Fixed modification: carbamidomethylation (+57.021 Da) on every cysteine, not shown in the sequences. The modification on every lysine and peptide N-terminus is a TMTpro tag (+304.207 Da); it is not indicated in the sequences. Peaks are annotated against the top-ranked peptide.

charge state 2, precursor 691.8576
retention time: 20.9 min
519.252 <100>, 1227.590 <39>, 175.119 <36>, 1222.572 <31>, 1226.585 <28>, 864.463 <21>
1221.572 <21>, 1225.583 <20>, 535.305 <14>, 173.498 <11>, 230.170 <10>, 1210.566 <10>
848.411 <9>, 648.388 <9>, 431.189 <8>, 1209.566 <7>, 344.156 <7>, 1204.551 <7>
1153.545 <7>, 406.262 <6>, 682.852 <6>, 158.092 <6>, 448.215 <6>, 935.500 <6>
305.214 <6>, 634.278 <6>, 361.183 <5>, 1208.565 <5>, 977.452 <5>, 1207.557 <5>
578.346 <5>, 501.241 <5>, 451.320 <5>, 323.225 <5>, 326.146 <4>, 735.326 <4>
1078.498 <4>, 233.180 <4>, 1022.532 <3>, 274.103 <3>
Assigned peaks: y(1)+ 175.119, y(3)+ 361.183, y(4)+ 448.215, y(5)+ 519.252, y(6)+ 634.278, y(7)+ 735.326, y(8)+ 848.411, y(9)+ 977.452, b(1)+ 406.262, b(2)+ 535.305, b(3)+ 648.388, b(5)+ 864.463, b(6)+ 935.500, b(7)+ 1022.532, y(1)-NH3+ 158.092, y(3)-NH3+ 344.156, y(4)-NH3+ 431.189, y(5)-H2O+ 501.241, p-H2O++ 682.852, int DAS 274.103, tag ion 305.214
Leading candidate: TELTDASGER
Confidence in the match: 99%
Modified residues: only the fixed ones
Molecular formula: C50[13C]7H96N14[15N]2O23
Monoisotopic mass: 1381.7010 Da
Mass error: -0.2 ppm
Cleavages seen: 8 of 9
Precursor neutral mass: 1381.701 Da

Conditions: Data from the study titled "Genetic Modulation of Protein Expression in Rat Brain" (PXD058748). Source species: Rattus norvegicus. Sample details: material: whole brain. The protease here was trypsin. The mass spectrometer used was Orbitrap Fusion, with HCD as the fragmentation method.